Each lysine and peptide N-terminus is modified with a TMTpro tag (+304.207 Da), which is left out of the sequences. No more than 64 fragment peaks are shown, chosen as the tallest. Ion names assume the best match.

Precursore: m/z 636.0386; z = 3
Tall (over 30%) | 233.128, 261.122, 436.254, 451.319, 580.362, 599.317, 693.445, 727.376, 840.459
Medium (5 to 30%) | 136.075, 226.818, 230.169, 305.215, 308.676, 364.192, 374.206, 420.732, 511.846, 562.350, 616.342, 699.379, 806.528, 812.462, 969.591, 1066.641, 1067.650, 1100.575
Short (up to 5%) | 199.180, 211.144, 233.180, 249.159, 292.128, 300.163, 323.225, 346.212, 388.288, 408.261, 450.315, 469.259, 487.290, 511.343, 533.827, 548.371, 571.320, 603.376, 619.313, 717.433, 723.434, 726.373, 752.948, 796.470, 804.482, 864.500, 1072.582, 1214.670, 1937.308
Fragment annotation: y1 +K at 451.319 | y2 +E at 580.362 | y3 +L at 693.445 | y4 +L at 806.528 | y5 +Y at 969.591 | y6 +P at 1066.641 | y6(2+) at 533.827 | b1 +M at 436.254 | b2 +Y at 599.317 | b3 +Q at 727.376 | b4 +L at 840.459 | b6 +PY at 1100.575 | y2-18 at 562.350 | a1 at 408.261 | a2 at 571.320 | a3 at 699.379 | a4 at 812.462 | a6 at 1072.582 | int LP at 211.144 | int PY-28 at 233.128 | int PY at 261.122 | int YQ at 292.128 | int LPY at 374.206 | int LPYL at 487.290 | immonium Y at 136.075 | whole tag at 305.215 | y6 isotope at 1067.650
Ranking:
- MYQLPYLLEK, 99%
Calculated mass: 1905.0931 Da | Mass error: +0.5 ppm | Intensity explained: 84% | From protein: Uncharacterized protein (Bd1012, Q6MP53) | Protein positions: 644-653 | Taxon: Bdellovibrio bacteriovorus | Neutral mass: 1905.094 Da

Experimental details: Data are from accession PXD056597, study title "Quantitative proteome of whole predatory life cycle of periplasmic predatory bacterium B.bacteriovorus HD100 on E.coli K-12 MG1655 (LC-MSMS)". The biological material was derived from Bdellovibrio bacteriovorus HD100. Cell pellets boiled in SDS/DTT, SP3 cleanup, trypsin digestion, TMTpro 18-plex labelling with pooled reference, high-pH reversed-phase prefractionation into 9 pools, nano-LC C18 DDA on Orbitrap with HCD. Sample conditions: strain: HD100 and K-12 MG1655; material: cell pellet; genotype: wild type; medium: Ca/HEPES buffer. enzyme=trypsin. The mass spectrometer was Orbitrap Fusion Lumos.